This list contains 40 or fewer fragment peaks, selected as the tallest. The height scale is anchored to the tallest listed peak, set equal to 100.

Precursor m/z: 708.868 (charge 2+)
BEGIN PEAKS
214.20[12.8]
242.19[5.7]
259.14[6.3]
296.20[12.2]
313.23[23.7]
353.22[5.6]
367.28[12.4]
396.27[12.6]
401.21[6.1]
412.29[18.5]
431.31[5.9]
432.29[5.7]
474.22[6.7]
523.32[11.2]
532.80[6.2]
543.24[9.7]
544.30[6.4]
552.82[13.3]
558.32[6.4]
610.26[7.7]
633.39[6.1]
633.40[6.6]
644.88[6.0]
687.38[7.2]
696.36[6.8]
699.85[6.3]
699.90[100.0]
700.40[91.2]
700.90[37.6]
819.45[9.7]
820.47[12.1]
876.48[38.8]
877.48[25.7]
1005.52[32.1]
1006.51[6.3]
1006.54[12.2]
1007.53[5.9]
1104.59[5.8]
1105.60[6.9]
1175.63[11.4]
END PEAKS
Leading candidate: QIAVEGDATTNLGK (confident, 99%)
Formula: C59H101N17O23 | Cleavages seen: 8 of 13 | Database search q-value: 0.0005 | Protein's organism: Saccharomyces cerevisiae | Measured neutral mass: 1415.721 Da
Identified fragments:
  214.20 a2
  242.19 b2
  296.20 b3-NH3
  313.23 b3
  401.21 y8-H2O++
  412.29 b4
  431.31 y4
  523.32 b5-H2O
  552.82 y11++
  633.40 y6
  644.88 y13++
  687.38 y7-NH3
  696.36 b7-NH3
  699.90 prec-H2O++
  819.45 y8
  876.48 y9
  877.48 y9 isotope
  1005.52 y10
  1006.51 y10 isotope
  1104.59 y11
  1175.63 y12

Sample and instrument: Sample: Saccharomyces cerevisiae. Recorded for this sample: strain: BY4741; material: isolated vacuoles; genotype: vps35 deletion; time: stationary phase. Digestion protease: trypsin. The fragment scans are low resolution (about ±0.5 m/z).